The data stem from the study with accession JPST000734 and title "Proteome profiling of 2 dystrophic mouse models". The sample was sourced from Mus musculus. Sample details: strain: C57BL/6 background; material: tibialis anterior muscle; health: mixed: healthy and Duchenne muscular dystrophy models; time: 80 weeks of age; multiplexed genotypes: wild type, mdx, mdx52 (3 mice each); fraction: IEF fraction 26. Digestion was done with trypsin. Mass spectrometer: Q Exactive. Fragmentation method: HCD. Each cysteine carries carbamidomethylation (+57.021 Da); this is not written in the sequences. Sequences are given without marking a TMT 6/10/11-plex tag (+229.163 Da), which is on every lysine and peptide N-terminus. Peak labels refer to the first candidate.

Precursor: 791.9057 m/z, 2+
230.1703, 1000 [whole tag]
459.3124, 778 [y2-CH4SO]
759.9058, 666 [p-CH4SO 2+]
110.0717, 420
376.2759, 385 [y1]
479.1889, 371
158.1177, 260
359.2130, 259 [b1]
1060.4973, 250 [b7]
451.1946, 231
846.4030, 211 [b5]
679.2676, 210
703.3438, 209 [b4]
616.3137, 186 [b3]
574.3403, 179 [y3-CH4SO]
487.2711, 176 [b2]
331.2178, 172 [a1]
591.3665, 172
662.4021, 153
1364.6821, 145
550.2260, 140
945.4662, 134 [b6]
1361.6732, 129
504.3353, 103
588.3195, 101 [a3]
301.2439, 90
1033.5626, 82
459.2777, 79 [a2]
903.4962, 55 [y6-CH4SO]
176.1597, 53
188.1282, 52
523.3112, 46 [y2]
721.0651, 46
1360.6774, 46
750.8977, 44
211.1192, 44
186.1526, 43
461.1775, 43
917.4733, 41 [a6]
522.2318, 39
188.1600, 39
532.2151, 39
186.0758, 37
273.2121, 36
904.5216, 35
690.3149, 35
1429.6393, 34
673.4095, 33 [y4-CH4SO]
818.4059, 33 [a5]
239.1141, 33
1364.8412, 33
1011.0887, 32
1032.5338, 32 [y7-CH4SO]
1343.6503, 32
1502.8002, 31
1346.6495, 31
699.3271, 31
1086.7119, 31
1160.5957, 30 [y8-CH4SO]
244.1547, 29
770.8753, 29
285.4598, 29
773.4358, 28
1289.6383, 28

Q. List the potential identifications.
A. EQESE[+14.0157]VDM[+15.9949]K (90%)